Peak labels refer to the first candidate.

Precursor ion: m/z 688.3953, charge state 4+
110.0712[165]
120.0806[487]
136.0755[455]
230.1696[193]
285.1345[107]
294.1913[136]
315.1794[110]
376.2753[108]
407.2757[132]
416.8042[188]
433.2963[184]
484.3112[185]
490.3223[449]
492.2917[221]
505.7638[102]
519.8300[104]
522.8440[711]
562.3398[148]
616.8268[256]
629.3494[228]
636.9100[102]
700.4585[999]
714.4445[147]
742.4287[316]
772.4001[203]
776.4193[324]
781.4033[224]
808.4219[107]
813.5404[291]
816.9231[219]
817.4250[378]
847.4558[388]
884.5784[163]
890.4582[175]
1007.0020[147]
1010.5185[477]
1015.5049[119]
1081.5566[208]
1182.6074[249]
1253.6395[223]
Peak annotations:
ion	m/z
y(1) +K(tmt)	376.2753
y(2) +G	433.2963
y(3) +E	562.3398
b(5)	742.4287
y(5)-H2O	714.4445
cleaved tag	230.1696
Assignment: (tmt)-QLDGVPATIDVLPEIVEAVEGK(tmt) (prob. 60%)

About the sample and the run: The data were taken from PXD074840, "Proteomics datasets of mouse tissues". Material from Mus musculus was analysed. Sample details: strain: C57BL/6N; sex: male and female mixed in TMT set. The proteins had been digested by trypsin. The instrument in this experiment was Orbitrap Exploris 240; ions were fragmented by HCD.